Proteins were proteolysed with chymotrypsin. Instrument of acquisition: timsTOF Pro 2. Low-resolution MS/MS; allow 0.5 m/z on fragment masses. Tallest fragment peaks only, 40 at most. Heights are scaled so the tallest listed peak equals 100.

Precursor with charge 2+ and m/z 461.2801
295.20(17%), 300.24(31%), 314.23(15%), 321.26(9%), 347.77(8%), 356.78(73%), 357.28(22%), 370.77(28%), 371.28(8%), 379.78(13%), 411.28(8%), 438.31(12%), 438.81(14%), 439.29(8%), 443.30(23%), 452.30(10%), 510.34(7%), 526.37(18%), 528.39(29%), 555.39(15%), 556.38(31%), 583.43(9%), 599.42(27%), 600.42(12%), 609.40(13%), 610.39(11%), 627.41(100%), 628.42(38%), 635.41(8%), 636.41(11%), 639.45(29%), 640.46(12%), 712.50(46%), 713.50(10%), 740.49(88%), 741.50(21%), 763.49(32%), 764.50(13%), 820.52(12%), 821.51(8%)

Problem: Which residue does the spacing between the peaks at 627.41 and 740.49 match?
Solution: The observed gap, 113.08, agrees with the residue mass of leucine or isoleucine (L/I), 113.08.

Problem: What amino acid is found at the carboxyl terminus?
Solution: Tyrosine (Y).

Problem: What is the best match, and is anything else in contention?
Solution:
- TGKRIALY (0.99)

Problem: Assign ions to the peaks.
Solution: y2 295.20, b4 443.30, parent-H2O++ 452.30, a5 528.39, b5 556.38, a6 599.42, b6-H2O 609.40, b6 627.41, b6 iso1 628.42, y5 635.41, b7 740.49, b7 iso1 741.50, y6 763.49, y6 iso1 764.50, y7 820.52, y7 iso1 821.51

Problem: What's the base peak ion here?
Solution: The peak at m/z 627.41 is b6: the first 6 residues (TGKRIA), charge 1+.

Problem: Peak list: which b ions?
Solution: b4, b5, b6 and b7.